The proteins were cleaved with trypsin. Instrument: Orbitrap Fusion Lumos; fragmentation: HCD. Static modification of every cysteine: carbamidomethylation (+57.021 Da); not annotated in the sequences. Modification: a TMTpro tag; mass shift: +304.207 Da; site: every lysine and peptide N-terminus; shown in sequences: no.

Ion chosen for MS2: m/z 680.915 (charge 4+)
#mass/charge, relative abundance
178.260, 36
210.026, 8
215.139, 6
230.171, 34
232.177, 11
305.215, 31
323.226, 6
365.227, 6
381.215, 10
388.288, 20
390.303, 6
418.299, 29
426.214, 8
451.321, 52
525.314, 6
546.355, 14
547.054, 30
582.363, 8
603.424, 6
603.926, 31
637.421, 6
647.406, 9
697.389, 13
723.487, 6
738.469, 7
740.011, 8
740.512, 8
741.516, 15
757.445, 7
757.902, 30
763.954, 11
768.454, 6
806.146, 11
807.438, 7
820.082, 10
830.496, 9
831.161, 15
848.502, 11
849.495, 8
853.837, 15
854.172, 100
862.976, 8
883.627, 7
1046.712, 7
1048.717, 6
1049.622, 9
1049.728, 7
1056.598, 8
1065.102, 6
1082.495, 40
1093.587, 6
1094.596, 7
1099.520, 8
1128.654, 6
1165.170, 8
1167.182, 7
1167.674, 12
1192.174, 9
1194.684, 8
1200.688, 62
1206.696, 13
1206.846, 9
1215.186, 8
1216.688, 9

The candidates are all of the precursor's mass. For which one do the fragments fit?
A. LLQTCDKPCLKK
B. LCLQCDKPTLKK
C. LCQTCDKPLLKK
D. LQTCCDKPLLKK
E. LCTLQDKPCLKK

LQTCCDKPLLKK, candidate D.

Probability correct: 0.99
Peaks accounted for: 305.22 = whole tag | 390.30 = a1 | 418.30 = b1 | 451.32 = y1 | 546.36 = b2 | 547.05 = y6^3 | 603.93 = y5^2 | 647.41 = b3 | 757.45 = b11^3 | 757.90 = b7^2 | 768.45 = y11^3 | 807.44 = b4 | 820.08 = y6^2 | 862.98 = b9^2 | 883.63 = y2 | 1082.50 = b6 | 1206.85 = y5